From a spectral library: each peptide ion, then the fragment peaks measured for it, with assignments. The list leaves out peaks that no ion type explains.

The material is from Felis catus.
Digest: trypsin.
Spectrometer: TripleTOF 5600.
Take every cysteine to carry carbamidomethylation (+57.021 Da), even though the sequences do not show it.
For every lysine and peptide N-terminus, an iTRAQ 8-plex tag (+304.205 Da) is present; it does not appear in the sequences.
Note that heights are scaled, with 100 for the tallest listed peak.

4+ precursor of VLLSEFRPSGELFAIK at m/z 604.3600
219.11 -> I=5 "FA internal"
305.21 -> I=14 "whole tag"
371.16 -> I=5 "PSGE internal"
376.28 -> I=7 "a1"
404.28 -> I=51 "b1"
451.32 -> I=100 "y1"
517.36 -> I=29 "b2"
564.40 -> I=32 "y2"
630.45 -> I=4 "b3"
635.45 -> I=15 "y3"
1149.70 -> I=4 "b7"
1519.84 -> I=74 "b11"
1632.92 -> I=24 "b12"
1752.01 -> I=6 "a13"
1780.00 -> I=9 "b13"
Estimated probability: 0.99

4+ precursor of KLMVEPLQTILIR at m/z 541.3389
175.12 -> I=58 "y1"
183.15 -> I=40 "PL-CO internal"
187.15 -> I=21 "TI-CO internal"
199.18 -> I=28 "IL-CO internal"
211.14 -> I=11 "PL internal"
215.14 -> I=25 "TI internal"
227.18 -> I=13 "IL internal"
271.18 -> I=23 "y2-NH3"
288.20 -> I=17 "y2"
326.17 -> I=12 "VEP internal"
384.26 -> I=21 "y3-NH3"
401.29 -> I=50 "y3"
491.32 -> I=78 "b3²⁺"
514.38 -> I=24 "y4"
615.42 -> I=69 "y5"
725.47 -> I=23 "y6-H2O"
726.46 -> I=21 "y6-NH3"
737.51 -> I=92 "b1"
822.60 -> I=15 "a2"
850.59 -> I=100 "b2"
953.63 -> I=14 "y8"
953.64 -> I=32 "a3"
1209.74 -> I=99 "b5"
1419.90 -> I=13 "b7"
Estimated probability: 0.90